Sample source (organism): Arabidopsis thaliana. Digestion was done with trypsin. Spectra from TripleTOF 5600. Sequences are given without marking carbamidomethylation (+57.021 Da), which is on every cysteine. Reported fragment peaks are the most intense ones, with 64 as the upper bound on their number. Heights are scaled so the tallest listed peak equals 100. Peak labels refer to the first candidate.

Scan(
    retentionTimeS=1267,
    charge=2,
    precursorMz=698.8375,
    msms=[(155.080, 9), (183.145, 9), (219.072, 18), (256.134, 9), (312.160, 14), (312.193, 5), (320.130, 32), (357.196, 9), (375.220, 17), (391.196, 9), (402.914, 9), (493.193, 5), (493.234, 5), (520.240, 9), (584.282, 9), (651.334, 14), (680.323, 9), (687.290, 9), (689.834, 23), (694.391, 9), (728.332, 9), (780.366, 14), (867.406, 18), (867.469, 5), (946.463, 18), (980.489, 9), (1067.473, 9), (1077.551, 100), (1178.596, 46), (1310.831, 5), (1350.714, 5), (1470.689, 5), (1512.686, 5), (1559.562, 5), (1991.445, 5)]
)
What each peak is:
* 375.220 = y3 +DKL
* 651.334 = y5 +FE
* 780.366 = y6 +E
* 867.406 = y7 +S
* 980.489 = y8 +L
* 1077.551 = y9 +P
* 1178.596 = y10 +T
* 320.130 = b3 +AM[+15.9949]T
* 155.080 = b2-64
* 728.332 = b7-18
* 689.834 = parent-18^2
* 312.193 = internal-TPL
* 493.193 = internal-SEFE
* 520.240 = internal-FEDK
Sequence: AM[+15.9949]TPLSEFEDKL
How sure: 99%
Modifications: oxidation on M2; Theoretical neutral mass: 1395.6592 Da; Precursor mass error: +0.9 ppm; Share of listed intensity explained: 64%; From protein: Elongation factor 2 (LOS1, Q9ASR1); Protein's organism: Arabidopsis thaliana; Specificity: one end was not made by the enzyme; Residues the ladder does not order: A1-M2, F8-E9, D10-L12